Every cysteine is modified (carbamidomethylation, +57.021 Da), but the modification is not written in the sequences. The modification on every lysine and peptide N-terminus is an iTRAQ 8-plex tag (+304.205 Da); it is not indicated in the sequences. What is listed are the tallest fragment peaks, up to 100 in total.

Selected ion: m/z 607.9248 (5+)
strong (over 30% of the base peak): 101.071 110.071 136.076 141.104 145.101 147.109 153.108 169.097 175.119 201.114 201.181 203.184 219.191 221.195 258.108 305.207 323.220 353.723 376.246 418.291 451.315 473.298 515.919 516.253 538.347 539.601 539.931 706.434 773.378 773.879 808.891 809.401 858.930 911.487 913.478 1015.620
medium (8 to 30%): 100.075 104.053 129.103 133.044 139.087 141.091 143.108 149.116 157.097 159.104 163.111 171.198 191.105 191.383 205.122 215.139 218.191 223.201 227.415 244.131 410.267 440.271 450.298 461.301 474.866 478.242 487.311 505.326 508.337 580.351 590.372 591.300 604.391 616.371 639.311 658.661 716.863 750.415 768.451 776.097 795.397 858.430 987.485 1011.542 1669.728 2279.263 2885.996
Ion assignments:
451.32 y1
538.35 y2
706.43 y4
353.72 y4++
410.27 y5++
473.30 b2
911.49 b6
639.31 b10++
773.38 b13++
515.92 b13+++
808.89 b14++
539.60 b14+++
858.43 b15++
101.07 imm(Q)
104.05 imm(M)
110.07 imm(H)
539.93 b14+++ iso1
773.88 b13++ iso1
Leading candidate: PAPGFHHGDGPGNAVQEIMIPASK
Reliability: probable
Modified residues: only the fixed ones; Share of listed intensity explained: 32%; Bonds covered: 10 of 23; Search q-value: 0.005; Measured neutral mass: 3034.588 Da; Residues whose order the peaks leave open: P1-A2, P3-H6, H7-G10, P11-N13, Q16-M19, P21-A22

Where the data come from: In terms of species, the sample is from Capra hircus. The sample: strain: Anhui white goat; material: ovary; itraq mix: prepubertal and pubertal ovaries. Cleavage enzyme: trypsin. Mass spectrometer used: Q Exactive HF.